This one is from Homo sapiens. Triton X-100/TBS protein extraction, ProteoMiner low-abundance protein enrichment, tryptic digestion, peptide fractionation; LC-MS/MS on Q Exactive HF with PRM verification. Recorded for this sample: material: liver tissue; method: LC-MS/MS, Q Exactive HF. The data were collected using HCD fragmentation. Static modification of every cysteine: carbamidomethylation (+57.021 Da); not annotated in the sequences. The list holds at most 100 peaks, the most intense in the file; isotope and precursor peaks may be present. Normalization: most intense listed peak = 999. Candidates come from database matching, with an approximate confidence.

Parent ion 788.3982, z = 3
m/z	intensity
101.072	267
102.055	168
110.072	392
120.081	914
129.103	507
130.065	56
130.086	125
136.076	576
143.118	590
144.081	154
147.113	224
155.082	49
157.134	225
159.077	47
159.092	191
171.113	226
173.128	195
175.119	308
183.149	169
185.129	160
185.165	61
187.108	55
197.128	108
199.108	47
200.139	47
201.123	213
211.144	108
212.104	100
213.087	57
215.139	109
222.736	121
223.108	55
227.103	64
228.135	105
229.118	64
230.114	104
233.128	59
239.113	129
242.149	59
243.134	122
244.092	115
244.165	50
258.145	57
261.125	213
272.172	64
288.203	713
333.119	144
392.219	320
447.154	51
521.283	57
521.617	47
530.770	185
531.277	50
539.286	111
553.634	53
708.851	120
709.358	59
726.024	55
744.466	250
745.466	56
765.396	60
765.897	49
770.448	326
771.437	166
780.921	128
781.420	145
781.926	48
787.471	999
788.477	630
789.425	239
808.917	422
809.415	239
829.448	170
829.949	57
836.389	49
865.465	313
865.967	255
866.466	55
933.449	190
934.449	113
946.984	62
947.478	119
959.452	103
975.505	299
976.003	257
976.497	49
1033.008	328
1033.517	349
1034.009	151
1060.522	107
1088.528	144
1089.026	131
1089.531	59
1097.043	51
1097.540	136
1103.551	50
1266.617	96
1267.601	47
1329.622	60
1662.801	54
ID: GIQDGYLSLLQDSGEVREDLR - confident
Modified residues: none
Monoisotopic mass: 2362.1765 Da
Matched intensity: 38%
Protein: Eukaryotic translation initiation factor 5A-1 (EIF5A, P63241)
Protein positions: 93-113
Neutral mass: 2362.173 Da
Residues the ladder does not order: G1-I2, L10-D12, S13-D19
Ions assigned: 101.072 [imm. Q], 102.055 [imm. E], 136.076 [imm. Y], 143.118 [a2], 171.113 [b2], 175.119 [y1], 288.203 [y2], 530.770 [y9++], 708.851 [y12++], 709.358 [y12++ M+1], 765.396 [y13++], 765.897 [y13++ M+1], 808.917 [y14++], 809.415 [y14++ M+1], 865.465 [y15++], 865.967 [y15++ M+1], 866.466 [y15++ M+2], 946.984 [y16++], 947.478 [b9], 975.505 [y17++], 976.003 [y17++ M+1], 976.497 [y17++ M+2], 1033.008 [y18++], 1033.517 [y18++ M+1], 1060.522 [y9], 1088.528 [y19-NH3++], 1089.026 [y19-NH3++ M+1], 1089.531 [y19-NH3++ M+2], 1097.043 [y19++]